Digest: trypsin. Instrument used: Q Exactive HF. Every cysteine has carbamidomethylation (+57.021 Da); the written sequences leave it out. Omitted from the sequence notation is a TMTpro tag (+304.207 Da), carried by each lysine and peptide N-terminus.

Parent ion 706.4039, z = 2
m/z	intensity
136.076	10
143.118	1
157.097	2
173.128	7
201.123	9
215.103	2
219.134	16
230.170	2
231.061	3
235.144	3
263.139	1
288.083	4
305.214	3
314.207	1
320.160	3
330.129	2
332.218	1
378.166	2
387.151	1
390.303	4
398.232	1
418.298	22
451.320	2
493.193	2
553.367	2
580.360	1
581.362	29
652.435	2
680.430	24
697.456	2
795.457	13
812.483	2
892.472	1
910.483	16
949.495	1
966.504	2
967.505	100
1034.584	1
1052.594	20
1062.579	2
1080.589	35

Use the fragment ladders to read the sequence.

The precursor ion at m/z 706.4039 carries charge 2+, so its neutral mass is 1410.793 Da.

b-ion series, N-terminus onward, starting at 1.007 (a proton):
b1 418.298: +417.291 = L/I with the terminal +304.21
b2 581.362: +163.064 = Y
b3 680.430: +99.068 = V
b4 795.457: +115.027 = D
b5 910.483: +115.026 = D
b6 967.505: +57.022 = G
b7 1080.589: +113.084 = L/I
Step from the final b ion to the whole peptide (MH+ - H2O): 313.20 = an unread stretch

Result: LYVDDGL[313.20 Da], incomplete where a mass is shown. Each L may be isoleucine.

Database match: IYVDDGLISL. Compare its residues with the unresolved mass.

ISL weighs 313.200, for the gap of 313.20.
Calculated mass 1410.793 Da; observed 1410.793 Da.

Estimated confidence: firm, 99%
Peak annotations:
mz,ion
136.076,Imm-Y
201.123,y2-H2O
215.103,int VD
219.134,y2
231.061,int DD
235.144,int YV-CO
263.139,int YV
288.083,int DDG
305.214,tag ion
314.207,y3-H2O
330.129,int VDD
332.218,y3
378.166,int YVD
387.151,int VDDG
390.303,a1
418.298,b1
493.193,int YVDD
553.367,a2
581.362,b2
652.435,a3
680.430,b3
795.457,b4
892.472,b5-H2O
910.483,b5
949.495,b6-H2O
967.505,b6
1052.594,a7
1062.579,b7-H2O
1080.589,b7